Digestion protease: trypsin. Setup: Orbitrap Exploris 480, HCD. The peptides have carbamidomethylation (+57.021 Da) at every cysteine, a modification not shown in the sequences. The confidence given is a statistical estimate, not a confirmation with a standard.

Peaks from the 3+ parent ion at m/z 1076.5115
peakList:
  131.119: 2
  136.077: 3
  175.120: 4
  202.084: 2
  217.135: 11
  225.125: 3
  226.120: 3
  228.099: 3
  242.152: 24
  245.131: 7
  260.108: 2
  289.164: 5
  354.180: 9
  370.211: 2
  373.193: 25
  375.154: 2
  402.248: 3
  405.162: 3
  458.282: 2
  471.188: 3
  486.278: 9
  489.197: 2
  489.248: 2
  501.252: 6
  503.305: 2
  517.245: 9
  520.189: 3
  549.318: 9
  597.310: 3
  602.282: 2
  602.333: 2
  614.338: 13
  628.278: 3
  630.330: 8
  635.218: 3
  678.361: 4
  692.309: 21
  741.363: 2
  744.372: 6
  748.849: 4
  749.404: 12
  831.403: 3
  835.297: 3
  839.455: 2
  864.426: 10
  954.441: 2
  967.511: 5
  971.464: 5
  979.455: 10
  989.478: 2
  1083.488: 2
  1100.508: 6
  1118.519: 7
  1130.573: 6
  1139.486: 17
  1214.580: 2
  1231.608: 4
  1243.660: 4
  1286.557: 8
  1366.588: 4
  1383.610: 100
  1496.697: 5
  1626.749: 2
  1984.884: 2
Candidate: IQMLQPQQYINSGTEIPFCDDAEFLNR (99%)
PTMs: only the fixed ones; Precursor error: +2.0 ppm; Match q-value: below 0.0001
Marked peaks: y11 at 1383.610, b3 at 373.193, b2 at 242.152, y11^2 at 692.309, y9 at 1139.486, b5 at 614.338, y6 at 749.404, int. PF-28 at 217.135, y8 at 979.455, y7 at 864.426, int. QPQ at 354.180, int. PQQY at 517.245, y4 at 549.318, b4 at 486.278, int. PQQYI at 630.330, y10 at 1286.557, int. PF at 245.131, int. QMLQ at 501.252, int. PQQYIN at 744.372, b9 at 1130.573, y12 at 1496.697, y2 at 289.164, b8 at 967.511, y11-17 at 1366.588, b10 at 1243.660, y1 at 175.120, y12^2 at 748.849, y5 at 678.361, int. PFCDD at 635.218, imm. Y at 136.077, int. QP at 226.120, b5-17 at 597.310, b2-17 at 225.125, y3 at 402.248, int. PFC at 405.162, int. PFCD at 520.189, y17 at 1984.884, a4 at 458.282, b7 at 839.455, int. NS at 202.084, int. QM at 260.108, int. SGTE at 375.154